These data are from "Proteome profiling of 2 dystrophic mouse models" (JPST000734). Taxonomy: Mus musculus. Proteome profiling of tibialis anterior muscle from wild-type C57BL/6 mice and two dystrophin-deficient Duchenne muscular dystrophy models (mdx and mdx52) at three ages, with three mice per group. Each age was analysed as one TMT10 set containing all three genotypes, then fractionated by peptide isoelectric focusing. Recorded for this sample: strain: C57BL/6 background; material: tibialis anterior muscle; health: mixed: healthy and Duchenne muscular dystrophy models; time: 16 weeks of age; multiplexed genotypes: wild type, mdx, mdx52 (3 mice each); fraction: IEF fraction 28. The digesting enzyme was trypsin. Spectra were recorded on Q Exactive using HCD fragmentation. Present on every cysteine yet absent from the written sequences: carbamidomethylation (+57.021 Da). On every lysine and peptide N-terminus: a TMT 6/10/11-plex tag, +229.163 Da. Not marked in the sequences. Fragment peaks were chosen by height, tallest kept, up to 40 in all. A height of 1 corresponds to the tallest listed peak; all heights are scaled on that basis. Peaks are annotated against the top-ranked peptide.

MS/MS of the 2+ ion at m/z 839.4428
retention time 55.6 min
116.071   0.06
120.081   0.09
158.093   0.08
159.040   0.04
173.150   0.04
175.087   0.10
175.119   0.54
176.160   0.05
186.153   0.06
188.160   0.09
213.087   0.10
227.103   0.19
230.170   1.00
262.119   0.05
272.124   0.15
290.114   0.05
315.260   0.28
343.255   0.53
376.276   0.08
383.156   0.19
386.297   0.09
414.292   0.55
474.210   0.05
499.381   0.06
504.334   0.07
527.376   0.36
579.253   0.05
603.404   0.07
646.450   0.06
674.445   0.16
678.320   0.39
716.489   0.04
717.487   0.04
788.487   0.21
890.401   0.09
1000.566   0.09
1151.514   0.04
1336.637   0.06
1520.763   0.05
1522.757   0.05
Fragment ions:
* 175.119 = y1
* 579.253 = y4
* 678.320 = y5
* 890.401 = y7
* 1151.514 = y9
* 343.255 = b1
* 414.292 = b2
* 527.376 = b3
* 674.445 = b4
* 788.487 = b5
* 1000.566 = b7
* 158.093 = y1-NH3
* 474.210 = y3-H2O
* 315.260 = a1
* 386.297 = a2
* 499.381 = a3
* 646.450 = a4
* 213.087 = int. PD
* 262.119 = int. FN
* 290.114 = int. SW[Oxidation]
* 120.081 = immonium F
* 230.170 = tag ion
First choice: LALFNPDVSW[Oxidation]DR
Confidence: favoured, 70%